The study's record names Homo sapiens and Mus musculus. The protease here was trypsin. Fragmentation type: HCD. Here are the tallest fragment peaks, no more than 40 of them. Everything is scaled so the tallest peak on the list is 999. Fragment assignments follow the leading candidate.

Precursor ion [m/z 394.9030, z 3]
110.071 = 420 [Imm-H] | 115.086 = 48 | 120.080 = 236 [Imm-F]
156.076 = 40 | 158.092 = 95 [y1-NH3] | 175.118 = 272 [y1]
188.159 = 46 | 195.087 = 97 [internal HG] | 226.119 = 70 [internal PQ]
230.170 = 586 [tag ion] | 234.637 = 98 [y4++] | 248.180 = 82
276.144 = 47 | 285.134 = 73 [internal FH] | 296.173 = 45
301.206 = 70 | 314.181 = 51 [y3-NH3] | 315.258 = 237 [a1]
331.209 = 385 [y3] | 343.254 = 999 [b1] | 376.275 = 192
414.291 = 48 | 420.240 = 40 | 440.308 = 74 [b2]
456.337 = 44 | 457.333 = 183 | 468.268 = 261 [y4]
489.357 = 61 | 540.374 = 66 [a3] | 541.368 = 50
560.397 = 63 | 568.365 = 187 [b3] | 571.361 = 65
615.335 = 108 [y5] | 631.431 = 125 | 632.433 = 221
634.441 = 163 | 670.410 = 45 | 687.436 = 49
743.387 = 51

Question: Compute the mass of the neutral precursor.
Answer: Mass (neutral) 1181.687 Da, computed as (m/z − 1.00728) × 3.

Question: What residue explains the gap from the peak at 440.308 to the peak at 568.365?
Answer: The residue mass of glutamine (Q) is 128.059, which matches the gap of 128.057.

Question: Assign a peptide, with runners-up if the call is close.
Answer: [+229.1629]-LPQFHGVR
Estimated probability: 0.99
Not ruled out: -

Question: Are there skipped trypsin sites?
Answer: No.

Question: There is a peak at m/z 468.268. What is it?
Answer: At m/z 468.268 the ion is y4, which denotes the last 4 residues (HGVR), charge 1+.